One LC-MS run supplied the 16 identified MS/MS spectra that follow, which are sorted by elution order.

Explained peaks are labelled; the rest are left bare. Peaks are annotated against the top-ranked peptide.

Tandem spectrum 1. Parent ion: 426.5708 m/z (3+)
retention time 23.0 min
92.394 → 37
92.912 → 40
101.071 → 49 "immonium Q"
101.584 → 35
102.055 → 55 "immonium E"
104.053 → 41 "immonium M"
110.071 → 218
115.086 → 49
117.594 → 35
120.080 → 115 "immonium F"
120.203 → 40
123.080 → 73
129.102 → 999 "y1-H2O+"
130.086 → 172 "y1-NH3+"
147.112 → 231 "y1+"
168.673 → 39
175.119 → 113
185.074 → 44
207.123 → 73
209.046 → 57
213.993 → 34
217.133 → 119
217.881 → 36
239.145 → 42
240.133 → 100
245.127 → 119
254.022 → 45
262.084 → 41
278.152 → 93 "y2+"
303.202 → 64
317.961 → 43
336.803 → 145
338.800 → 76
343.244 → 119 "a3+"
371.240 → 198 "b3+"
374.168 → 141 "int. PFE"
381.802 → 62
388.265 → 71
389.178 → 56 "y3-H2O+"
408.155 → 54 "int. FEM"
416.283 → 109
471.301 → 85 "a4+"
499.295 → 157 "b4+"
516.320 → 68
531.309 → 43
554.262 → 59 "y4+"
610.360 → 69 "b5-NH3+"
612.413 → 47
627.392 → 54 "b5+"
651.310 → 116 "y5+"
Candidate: RTLQKPFEMK 99%
Mods: none
Calculated monoisotopic mass: 1276.6962 Da
Residues the ladder does not order: R1-L3, F7-E8

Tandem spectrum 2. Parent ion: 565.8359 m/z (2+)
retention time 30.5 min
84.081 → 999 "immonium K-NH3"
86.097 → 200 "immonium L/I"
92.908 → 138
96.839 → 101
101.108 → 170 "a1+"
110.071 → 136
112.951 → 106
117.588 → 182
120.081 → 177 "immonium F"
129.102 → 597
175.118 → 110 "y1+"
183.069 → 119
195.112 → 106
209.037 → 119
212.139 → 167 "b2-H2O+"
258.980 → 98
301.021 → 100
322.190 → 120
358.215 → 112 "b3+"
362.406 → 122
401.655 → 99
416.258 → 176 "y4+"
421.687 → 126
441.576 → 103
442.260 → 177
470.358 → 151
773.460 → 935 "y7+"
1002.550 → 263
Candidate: KTQPFILGAR 90%
Mods: none
Calculated monoisotopic mass: 1129.6608 Da
Residues the ladder does not order: K1-Q3, P4-I6, L7-A9

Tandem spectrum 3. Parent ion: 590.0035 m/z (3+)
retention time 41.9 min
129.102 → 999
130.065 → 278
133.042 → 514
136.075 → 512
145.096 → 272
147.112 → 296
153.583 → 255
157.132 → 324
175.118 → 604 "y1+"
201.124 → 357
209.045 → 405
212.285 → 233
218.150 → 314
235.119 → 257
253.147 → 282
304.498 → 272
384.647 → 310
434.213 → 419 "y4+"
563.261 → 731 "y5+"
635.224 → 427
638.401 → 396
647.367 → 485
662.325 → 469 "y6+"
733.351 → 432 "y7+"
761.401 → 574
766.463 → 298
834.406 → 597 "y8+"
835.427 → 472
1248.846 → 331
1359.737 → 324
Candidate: KPAKPAQLVTAVEMGAR as its M+1 isotope 90%
Mods: none
Calculated monoisotopic mass: 1765.9873 Da
Residues the ladder does not order: K1-V9, M14-A16

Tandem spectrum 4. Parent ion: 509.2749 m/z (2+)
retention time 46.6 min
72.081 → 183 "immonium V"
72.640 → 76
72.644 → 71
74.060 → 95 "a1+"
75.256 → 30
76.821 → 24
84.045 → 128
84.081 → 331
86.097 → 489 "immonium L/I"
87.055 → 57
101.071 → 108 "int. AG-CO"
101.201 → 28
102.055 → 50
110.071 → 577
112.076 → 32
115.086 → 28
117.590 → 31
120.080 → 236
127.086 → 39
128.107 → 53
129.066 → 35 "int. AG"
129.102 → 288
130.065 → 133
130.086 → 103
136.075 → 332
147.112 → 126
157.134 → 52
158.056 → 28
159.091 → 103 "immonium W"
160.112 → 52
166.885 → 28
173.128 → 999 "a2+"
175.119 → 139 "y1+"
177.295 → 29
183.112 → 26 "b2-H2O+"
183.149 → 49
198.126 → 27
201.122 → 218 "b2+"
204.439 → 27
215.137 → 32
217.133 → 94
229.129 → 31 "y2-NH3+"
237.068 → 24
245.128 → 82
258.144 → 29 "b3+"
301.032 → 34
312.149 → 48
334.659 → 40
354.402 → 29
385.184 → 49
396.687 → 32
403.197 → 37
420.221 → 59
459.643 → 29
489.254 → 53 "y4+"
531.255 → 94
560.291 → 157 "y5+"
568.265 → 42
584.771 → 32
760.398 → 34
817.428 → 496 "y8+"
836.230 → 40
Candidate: TVGSLAGWAR 99%
Mods: none
Calculated monoisotopic mass: 1016.5403 Da
Residues the ladder does not order: T1-V2, S4-L5, G7-A9

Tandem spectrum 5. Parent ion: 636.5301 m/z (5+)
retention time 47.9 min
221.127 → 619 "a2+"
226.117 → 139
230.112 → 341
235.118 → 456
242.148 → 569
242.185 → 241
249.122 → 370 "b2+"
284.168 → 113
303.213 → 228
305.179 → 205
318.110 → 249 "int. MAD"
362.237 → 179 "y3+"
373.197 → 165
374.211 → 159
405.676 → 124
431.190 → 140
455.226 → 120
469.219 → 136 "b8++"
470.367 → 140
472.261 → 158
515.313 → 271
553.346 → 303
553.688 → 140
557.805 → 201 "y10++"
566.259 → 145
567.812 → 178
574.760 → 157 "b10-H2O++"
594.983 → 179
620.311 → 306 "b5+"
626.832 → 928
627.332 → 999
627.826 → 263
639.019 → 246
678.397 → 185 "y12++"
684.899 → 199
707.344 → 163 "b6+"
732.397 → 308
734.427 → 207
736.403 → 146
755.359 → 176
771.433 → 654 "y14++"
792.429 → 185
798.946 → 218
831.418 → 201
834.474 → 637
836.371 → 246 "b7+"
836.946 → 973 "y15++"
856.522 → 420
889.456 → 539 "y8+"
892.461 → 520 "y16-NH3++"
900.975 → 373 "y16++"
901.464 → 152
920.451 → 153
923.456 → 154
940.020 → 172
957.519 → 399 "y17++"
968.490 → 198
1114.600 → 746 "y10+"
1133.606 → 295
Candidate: FTDKQSETQTVLQMADLKPKPATEESKK 90%
Mods: none
Calculated monoisotopic mass: 3177.6227 Da
Residues the ladder does not order: F1-T2, D3-Q5, Q9-V11, A15-D16, L17-K18, P19-K20, P21-E25, S26-K28

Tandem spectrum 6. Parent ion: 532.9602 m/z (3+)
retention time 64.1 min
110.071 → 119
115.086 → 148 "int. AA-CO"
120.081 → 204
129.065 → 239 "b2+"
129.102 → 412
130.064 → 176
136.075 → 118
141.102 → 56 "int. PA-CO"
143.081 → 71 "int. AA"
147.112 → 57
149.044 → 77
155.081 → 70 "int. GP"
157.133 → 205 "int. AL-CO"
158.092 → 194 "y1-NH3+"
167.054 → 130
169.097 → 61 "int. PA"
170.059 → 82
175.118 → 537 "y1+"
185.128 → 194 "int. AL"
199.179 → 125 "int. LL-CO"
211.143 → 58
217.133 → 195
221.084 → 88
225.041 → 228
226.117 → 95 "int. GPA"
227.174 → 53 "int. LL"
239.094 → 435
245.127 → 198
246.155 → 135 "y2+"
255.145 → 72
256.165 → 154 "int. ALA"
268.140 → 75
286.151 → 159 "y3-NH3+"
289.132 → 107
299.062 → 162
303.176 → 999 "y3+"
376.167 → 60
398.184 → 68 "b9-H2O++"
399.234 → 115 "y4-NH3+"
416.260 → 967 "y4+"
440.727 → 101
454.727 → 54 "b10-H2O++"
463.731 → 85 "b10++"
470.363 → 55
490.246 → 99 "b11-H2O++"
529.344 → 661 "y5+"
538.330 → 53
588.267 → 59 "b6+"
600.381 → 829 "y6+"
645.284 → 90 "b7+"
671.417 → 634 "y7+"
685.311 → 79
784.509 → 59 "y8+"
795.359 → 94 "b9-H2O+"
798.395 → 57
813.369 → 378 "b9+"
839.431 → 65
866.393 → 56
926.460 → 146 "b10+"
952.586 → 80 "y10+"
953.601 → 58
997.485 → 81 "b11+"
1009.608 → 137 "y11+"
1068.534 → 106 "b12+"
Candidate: GATDDKGPALAALLGAR 99%
Mods: none
Calculated monoisotopic mass: 1595.8631 Da
Residues the ladder does not order: G1-A2, T3-K6, P8-A9

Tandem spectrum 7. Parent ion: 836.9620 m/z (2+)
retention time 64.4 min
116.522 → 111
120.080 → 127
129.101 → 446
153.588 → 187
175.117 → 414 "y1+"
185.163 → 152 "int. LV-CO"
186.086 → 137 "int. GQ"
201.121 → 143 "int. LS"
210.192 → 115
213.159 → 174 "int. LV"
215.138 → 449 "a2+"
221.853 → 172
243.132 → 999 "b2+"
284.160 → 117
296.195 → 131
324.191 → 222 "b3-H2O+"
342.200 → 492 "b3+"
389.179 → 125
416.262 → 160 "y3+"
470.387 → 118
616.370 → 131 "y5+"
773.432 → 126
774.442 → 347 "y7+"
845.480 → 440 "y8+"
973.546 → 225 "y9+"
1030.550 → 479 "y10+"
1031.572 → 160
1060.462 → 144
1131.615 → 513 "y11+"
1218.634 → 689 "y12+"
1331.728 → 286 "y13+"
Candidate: ELVLSTGQASASLIQR 99%
Mods: none
Calculated monoisotopic mass: 1671.9155 Da
Residues the ladder does not order: E1-L2, S10-A11, S12-L13, I14-Q15

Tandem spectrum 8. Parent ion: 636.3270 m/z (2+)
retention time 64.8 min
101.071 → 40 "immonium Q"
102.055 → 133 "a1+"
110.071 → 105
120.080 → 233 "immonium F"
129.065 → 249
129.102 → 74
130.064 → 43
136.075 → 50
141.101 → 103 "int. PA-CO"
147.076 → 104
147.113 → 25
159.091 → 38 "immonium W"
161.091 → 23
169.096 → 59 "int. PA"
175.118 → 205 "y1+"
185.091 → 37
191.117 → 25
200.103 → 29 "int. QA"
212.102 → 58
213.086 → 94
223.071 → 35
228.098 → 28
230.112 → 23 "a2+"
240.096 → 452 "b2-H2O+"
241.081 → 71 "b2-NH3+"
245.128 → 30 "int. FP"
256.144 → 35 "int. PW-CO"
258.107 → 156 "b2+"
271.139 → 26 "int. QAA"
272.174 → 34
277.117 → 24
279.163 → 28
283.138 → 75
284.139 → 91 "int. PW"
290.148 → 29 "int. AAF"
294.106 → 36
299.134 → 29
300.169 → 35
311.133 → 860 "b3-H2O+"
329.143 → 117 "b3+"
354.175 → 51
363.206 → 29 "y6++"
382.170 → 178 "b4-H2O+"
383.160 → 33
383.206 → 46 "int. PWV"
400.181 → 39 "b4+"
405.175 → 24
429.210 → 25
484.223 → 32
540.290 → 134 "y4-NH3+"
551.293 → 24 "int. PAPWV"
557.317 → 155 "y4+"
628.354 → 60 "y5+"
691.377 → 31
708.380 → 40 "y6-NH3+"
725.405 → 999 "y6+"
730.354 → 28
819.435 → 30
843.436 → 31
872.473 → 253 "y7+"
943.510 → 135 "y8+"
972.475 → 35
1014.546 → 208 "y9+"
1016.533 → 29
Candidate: EQAAFPAPWVR 99%
Mods: none
Calculated monoisotopic mass: 1270.6459 Da
Residues the ladder does not order: E1-Q2, P8-V10

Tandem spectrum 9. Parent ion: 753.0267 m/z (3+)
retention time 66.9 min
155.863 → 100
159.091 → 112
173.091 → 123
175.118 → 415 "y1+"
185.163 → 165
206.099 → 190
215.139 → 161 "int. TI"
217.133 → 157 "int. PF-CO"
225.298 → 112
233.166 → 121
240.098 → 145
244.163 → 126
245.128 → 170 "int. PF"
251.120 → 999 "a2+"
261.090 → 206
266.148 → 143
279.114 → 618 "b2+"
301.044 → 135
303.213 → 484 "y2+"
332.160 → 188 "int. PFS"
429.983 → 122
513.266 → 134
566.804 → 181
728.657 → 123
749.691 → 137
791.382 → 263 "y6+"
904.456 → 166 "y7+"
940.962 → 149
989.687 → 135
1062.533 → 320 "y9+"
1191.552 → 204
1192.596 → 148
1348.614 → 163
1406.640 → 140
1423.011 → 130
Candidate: MFVPFSAANTEGTIVC(+57.02)NDKR 90%
Mods: carbamidomethylation on C16
Calculated monoisotopic mass: 2256.0667 Da
Residues the ladder does not order: M1-F2, V3-E11, G12-T13, V15-D18

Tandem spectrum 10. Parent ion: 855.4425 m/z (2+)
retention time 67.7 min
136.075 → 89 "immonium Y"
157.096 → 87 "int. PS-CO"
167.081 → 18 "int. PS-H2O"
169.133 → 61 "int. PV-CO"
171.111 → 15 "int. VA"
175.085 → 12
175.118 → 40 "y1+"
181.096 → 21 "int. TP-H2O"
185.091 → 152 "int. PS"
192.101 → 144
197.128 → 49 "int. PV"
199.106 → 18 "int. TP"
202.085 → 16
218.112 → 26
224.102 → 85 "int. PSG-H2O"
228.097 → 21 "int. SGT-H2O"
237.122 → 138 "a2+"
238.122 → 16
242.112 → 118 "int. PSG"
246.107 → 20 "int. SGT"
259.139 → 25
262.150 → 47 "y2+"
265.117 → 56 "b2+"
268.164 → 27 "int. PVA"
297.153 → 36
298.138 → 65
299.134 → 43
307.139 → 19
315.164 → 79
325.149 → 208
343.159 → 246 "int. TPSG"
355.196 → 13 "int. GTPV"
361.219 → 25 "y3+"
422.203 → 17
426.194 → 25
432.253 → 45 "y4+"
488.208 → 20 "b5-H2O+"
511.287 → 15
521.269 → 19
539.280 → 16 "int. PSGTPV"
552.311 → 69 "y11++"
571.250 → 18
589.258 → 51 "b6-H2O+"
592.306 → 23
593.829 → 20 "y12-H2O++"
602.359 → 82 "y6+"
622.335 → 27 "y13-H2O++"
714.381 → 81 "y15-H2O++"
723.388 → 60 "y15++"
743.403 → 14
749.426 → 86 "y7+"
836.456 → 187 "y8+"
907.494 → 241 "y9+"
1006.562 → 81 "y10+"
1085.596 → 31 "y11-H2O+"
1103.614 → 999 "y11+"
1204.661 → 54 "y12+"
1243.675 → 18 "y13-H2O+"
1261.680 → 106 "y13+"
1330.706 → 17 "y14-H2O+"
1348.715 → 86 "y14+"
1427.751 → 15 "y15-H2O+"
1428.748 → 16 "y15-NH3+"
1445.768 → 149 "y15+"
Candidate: YTPSGTPVASFGLAVSR 99%
Mods: none
Calculated monoisotopic mass: 1708.8784 Da
Residues the ladder does not order: Y1-T2, G12-L13

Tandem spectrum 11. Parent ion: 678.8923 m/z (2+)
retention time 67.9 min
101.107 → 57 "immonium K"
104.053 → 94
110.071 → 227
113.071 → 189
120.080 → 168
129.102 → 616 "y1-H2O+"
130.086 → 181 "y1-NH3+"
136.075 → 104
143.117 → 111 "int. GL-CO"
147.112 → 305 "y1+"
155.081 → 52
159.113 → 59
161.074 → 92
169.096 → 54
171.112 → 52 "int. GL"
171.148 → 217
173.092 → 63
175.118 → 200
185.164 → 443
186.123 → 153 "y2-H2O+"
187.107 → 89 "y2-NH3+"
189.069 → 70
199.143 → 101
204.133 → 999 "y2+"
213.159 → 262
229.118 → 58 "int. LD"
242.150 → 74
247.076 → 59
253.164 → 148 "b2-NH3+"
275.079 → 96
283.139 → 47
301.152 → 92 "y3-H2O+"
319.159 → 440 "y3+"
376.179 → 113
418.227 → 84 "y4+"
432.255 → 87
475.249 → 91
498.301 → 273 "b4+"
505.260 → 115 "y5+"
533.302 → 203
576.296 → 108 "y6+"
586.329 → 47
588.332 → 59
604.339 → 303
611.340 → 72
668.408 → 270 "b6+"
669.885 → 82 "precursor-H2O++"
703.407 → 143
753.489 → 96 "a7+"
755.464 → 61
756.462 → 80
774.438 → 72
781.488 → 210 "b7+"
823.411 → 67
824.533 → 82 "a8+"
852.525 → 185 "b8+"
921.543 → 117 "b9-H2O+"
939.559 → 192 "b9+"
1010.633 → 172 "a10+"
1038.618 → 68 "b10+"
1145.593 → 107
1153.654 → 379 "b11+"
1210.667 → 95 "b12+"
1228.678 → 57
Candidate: LRLDGLIASVDGK 99%
Mods: none
Calculated monoisotopic mass: 1355.7773 Da
Residues the ladder does not order: L1-D4, G5-L6

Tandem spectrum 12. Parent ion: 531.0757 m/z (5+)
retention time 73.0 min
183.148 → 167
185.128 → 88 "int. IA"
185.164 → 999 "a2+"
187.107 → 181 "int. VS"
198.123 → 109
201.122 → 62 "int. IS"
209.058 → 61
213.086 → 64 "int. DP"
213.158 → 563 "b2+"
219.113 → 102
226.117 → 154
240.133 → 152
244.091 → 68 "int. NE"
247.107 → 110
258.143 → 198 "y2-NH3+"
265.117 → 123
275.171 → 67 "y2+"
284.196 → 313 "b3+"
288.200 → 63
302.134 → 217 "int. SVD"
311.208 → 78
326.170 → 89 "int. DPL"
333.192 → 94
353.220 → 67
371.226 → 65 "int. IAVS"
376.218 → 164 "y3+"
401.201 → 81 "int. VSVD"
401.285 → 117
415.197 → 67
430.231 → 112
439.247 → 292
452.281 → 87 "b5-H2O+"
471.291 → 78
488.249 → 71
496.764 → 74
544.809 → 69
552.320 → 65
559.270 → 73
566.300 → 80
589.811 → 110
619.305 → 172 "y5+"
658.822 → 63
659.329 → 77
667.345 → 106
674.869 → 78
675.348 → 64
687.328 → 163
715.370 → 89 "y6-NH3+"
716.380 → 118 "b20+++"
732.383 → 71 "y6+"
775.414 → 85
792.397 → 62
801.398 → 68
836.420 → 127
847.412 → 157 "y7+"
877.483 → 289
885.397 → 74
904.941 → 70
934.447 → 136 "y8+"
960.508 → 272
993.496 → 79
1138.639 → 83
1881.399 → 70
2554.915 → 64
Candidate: VIAVSVDPLDSHKGWISDINETQK 90%
Mods: none
Calculated monoisotopic mass: 2650.3602 Da
Residues the ladder does not order: V1-I2, V4-I16, Q23-K24

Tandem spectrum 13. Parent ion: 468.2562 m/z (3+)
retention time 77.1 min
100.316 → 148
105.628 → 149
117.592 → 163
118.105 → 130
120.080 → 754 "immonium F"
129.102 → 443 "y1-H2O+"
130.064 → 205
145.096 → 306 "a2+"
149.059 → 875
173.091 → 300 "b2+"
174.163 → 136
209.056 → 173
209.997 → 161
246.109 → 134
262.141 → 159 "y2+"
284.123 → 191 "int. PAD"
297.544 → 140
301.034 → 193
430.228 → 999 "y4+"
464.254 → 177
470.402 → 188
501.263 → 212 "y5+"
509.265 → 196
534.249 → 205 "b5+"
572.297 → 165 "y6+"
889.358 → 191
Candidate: TAFDVILAAAPADK 90%
Mods: none
Calculated monoisotopic mass: 1401.7504 Da
Residues the ladder does not order: T1-A2, F3-V5, I6-A8, P11-A12, D13-K14

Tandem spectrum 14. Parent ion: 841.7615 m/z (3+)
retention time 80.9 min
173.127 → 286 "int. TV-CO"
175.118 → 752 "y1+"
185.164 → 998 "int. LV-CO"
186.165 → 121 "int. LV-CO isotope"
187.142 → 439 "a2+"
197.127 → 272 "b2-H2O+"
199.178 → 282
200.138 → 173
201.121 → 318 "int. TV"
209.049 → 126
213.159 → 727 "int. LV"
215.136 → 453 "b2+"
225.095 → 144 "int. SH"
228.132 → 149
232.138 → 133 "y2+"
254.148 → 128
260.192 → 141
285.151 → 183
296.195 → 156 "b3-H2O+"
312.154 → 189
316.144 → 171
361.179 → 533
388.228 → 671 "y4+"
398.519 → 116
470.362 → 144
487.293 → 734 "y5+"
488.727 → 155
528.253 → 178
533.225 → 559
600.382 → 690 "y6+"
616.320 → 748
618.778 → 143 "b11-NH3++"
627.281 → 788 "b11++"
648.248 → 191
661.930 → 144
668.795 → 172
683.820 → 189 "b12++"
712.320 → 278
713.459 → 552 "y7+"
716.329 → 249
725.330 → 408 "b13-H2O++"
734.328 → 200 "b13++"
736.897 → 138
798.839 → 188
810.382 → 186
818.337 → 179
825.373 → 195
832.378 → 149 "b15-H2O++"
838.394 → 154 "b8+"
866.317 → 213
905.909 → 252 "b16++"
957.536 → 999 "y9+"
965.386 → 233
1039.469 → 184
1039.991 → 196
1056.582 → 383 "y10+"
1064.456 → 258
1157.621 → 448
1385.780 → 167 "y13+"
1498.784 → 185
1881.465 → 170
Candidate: LTVDSHGQHYDLTVDEILVGVGR 99%
Mods: none
Calculated monoisotopic mass: 2522.2765 Da
Residues the ladder does not order: L1-T2, V3-Q8, H9-Y10, D15-E16, G20-V21

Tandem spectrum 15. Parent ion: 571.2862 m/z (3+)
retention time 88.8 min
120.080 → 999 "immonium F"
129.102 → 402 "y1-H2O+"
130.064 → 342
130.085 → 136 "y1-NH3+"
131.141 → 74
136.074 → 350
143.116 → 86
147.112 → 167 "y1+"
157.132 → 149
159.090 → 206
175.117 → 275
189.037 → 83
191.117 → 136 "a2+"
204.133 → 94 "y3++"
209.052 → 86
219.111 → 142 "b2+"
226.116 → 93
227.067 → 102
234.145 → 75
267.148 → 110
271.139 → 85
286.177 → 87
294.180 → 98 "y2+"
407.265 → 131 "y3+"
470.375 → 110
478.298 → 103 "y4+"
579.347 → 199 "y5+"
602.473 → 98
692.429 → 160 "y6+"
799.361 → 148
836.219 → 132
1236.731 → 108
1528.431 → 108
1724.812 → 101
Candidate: FAATNEDEAALTALFK 90%
Mods: none
Calculated monoisotopic mass: 1710.8465 Da
Residues the ladder does not order: F1-A2, A3-A10

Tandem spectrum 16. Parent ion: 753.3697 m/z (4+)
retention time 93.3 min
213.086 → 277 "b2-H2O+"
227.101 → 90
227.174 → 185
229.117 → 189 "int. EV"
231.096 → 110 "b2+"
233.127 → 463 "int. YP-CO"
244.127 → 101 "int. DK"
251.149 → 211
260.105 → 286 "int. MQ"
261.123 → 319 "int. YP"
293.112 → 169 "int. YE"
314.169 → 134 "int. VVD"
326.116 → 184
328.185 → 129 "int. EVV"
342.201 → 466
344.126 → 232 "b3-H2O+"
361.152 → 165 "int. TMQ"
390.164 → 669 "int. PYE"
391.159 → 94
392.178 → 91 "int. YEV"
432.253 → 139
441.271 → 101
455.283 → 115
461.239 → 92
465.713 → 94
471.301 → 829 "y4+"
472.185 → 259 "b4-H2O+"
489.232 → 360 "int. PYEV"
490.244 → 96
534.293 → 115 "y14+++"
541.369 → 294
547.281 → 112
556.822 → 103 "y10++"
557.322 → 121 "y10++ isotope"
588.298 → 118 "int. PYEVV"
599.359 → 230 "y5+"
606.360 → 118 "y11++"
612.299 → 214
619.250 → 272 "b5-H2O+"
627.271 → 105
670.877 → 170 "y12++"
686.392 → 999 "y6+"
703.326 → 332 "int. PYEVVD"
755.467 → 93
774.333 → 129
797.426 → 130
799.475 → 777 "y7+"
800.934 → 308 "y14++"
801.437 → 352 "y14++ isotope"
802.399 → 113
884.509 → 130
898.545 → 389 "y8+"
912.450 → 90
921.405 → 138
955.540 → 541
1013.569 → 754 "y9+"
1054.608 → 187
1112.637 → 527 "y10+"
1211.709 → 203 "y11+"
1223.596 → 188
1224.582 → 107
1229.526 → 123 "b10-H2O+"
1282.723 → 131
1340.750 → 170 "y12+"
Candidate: ETMQFFDKYGYPYEVVDVLSQPAKR 90%
Mods: none
Calculated monoisotopic mass: 3009.4582 Da
Residues the ladder does not order: E1-T2, M3-Y11, P12-Y13, P22-R25

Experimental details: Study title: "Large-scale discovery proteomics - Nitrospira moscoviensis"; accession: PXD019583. Organism of origin: Nitrospira moscoviensis. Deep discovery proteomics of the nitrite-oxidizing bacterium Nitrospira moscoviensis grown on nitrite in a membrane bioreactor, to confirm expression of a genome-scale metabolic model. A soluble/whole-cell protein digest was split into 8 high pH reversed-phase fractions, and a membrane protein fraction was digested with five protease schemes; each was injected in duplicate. Sample details: run type: fraction series; strain: M-1; genome: NZ_CP011801.1; material: cells; medium: NOB mineral salts medium with nitrite; setting: membrane bioreactor, steady state; extract: soluble protein fraction, high pH reversed-phase fractionated; fraction: high pH fraction 6. The sample was digested using trypsin. Data acquired on Q Exactive.